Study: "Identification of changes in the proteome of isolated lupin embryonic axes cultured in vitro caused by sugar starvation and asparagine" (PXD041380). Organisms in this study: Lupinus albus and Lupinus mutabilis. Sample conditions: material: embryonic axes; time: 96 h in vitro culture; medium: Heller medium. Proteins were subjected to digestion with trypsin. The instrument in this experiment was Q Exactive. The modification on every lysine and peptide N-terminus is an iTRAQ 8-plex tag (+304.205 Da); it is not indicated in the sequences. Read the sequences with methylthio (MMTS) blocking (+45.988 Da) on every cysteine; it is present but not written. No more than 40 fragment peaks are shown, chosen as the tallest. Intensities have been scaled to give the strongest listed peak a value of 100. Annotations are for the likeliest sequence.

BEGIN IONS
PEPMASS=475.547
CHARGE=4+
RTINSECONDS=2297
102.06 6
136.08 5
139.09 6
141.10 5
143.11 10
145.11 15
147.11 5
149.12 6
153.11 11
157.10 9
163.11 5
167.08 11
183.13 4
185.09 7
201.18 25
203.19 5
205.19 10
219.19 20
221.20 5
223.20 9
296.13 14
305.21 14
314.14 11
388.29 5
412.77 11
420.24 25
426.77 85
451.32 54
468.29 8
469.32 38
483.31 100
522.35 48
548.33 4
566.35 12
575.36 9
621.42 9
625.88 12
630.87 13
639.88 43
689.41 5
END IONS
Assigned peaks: 451.32 y1 +K; 522.35 y2 +A; 621.42 y3 +V; 420.24 b1 +D; 426.77 b2 2+ +K; 483.31 b3 2+ +I; 575.36 b5 2+ +PS; 639.88 b6 2+ +E; 689.41 b7 2+ +V; 566.35 b5-H2O 2+; 630.87 b6-H2O 2+; 305.21 cleaved tag
Assignment: DKIPSEVAK
Match confidence: secure, 99%
Molecular formula: C64[13C]21H147N20[15N]3O24; Theoretical neutral mass: 1898.1605 Da; Matched intensity: 59%; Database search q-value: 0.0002